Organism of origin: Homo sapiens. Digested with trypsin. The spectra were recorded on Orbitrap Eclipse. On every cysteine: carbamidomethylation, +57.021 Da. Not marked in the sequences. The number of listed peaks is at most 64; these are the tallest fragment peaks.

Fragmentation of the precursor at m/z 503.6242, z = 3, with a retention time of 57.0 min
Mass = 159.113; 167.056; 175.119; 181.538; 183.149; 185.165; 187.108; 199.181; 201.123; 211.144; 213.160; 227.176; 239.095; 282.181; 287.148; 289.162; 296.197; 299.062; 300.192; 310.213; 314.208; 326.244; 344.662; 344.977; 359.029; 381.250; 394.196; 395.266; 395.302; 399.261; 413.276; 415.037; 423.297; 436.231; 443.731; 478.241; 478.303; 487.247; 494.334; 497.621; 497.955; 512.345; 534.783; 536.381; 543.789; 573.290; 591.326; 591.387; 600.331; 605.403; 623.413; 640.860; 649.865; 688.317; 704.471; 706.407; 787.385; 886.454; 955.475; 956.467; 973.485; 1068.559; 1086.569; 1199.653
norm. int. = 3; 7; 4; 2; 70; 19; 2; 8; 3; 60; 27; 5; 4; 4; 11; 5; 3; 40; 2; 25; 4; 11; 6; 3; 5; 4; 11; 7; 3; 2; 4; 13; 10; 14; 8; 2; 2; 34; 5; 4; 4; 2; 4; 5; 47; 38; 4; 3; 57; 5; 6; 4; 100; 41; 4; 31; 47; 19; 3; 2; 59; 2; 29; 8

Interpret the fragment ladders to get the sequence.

The precursor has m/z 503.6242 and charge 3+, which gives a neutral mass of 1507.851 Da.

The y-ion series, read from the C-terminus, with a start of 19.018 (water plus a proton):
y1 175.119: +156.101 = R
y2 289.162: +114.043 = N
y3 436.231: +147.069 = F
y4 573.290: +137.059 = H
y5 688.317: +115.027 = D
y6 787.385: +99.068 = V
y7 886.454: +99.069 = V
y8 973.485: +87.031 = S
y9 1086.569: +113.084 = L/I
y10 1199.653: +113.084 = L/I
Final y -> MH+: 309.21 = a gap that this step does not resolve

b series, read from the N-terminus, beginning at a proton (1.007):
b2 211.144: +210.137 = a gap consistent with L/I + P
b3 310.213: +99.069 = V
b4 423.297: +113.084 = L/I
b5 536.381: +113.084 = L/I
b6 623.413: +87.032 = S

Sequence with mass gaps: <210.137>VLLSVVDHFNR. Any L could be I.

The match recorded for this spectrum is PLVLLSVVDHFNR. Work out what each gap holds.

Gap 210.137 -> PL (210.137)
Calculated mass 1507.851 Da; observed 1507.851 Da.

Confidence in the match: 99%
Marked peaks: 159.113 internal-SV-CO; 175.119 y1; 183.149 a2; 185.165 internal-LV-CO; 187.108 internal-SV; 199.181 internal-LL-CO; 201.123 internal-LS; 211.144 b2; 213.160 internal-LV; 227.176 internal-LL; 282.181 internal-LSV-H2O; 287.148 y4++; 289.162 y2; 296.197 internal-LLS-H2O; 300.192 internal-LSV; 310.213 b3; 314.208 internal-LLS; 326.244 internal-LVL; 344.662 y5++; 394.196 y6++; 395.302 a4; 399.261 internal-LSVV; 413.276 internal-VLLS; 423.297 b4; 436.231 y3; 443.731 y7++; 478.241 y8-H2O++; 487.247 y8++; 497.621 prec-H2O+++; 497.955 prec-H2O+++ isotope; 534.783 y9-H2O++; 536.381 b5; 543.789 y9++; 573.290 y4; 591.326 y10-H2O++; 600.331 y10++; 605.403 b6-H2O; 623.413 b6; 640.860 y11-H2O++; 649.865 y11++; 688.317 y5; 704.471 b7-H2O; 706.407 y12++; 787.385 y6; 886.454 y7; 955.475 y8-H2O; 956.467 y8-NH3; 973.485 y8; 1068.559 y9-H2O; 1086.569 y9; 1199.653 y10